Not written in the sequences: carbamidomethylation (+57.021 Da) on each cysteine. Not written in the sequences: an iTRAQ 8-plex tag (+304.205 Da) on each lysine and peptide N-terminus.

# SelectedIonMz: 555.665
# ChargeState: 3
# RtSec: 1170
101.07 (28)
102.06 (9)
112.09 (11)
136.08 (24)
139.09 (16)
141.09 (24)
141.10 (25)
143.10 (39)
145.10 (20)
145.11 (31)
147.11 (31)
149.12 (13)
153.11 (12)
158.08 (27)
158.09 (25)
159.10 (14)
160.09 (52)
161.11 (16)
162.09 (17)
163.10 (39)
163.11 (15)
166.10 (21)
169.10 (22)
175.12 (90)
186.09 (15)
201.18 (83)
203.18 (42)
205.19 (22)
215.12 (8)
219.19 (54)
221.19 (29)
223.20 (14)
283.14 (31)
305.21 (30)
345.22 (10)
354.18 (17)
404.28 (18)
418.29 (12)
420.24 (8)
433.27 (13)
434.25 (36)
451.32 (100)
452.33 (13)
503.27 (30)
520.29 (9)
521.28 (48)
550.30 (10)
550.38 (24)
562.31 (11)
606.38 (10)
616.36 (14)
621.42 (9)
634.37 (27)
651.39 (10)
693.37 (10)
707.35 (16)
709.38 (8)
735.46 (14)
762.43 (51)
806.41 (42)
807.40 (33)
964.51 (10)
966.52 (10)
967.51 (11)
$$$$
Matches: {"ESLQPANAVK": "almost certain"}
Mods: only the fixed ones
Calculated monoisotopic mass: 1663.9718 Da
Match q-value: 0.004
From protein: Uncharacterized protein (MAE_58990, B0JJ13)
Species: Microcystis aeruginosa
Order not shown by the fragments: P5-A6
Assigned peaks:
| m/z | ion |
|---|---|
| 451.32 | y1 |
| 550.38 | y2 |
| 621.42 | y3 |
| 735.46 | y4 |
| 616.36 | y9++ |
| 434.25 | b1 |
| 521.28 | b2 |
| 634.37 | b3 |
| 762.43 | b4 |
| 503.27 | b2-H2O |
| 606.38 | a3 |
| 283.14 | PAN internal |
| 354.18 | PANA internal |
| 101.07 | imm. Q |
| 102.06 | imm. E |
| 305.21 | cleaved tag |

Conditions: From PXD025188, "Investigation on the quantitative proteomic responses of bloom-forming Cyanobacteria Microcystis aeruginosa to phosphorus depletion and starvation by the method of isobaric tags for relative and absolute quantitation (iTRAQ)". The material is from Microcystis aeruginosa. Sample conditions: strain: FACHB-905; material: cells; medium: BG-11 with varied phosphorus; time: 7 days; mixed conditions: phosphorus 5.4 mg/L (2 replicates), 0.054 mg/L (3 replicates), 0 mg/L (3 replicates); fraction: SCX fraction 7. The digestion used trypsin. Instrument: Q Exactive HF (fragmentation by HCD).